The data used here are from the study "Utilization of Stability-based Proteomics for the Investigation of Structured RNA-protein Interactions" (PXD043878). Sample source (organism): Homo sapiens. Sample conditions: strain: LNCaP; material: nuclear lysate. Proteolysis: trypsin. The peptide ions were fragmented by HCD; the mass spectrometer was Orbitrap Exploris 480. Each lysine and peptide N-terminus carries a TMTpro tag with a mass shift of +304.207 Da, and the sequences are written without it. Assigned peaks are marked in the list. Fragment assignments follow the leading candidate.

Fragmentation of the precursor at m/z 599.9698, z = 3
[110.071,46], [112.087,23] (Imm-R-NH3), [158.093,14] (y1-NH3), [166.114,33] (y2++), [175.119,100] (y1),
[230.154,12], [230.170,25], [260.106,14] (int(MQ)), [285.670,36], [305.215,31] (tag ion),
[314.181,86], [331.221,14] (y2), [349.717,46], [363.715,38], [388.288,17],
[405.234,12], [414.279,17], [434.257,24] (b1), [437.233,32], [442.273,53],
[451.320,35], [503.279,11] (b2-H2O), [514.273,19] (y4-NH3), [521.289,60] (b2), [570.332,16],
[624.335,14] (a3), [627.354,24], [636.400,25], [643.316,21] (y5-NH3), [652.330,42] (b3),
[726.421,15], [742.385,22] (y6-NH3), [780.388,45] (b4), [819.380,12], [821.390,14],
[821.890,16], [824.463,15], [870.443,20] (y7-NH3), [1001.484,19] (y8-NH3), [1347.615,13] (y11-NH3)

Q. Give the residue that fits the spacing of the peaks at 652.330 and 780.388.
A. Gap: 128.058 | Match: glutamine (Q) | Residue mass: 128.059

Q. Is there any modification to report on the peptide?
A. The answer is no.

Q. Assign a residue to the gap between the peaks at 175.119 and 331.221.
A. Gap: 156.102 | Match: arginine (R) | Residue mass: 156.101

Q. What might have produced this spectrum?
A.
1. ESMQMQVEAERR, probability 99%

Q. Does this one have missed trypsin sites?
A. 1, after R11.

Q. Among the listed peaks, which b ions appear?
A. b1, b2, b3 and b4.

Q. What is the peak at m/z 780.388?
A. That peak, m/z 780.388, is b4: the first 4 residues (ESMQ), charge 1+.

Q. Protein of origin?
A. Stomatin-like protein 2, mitochondrial (STOML2, Q9UJZ1), residues 188 to 199.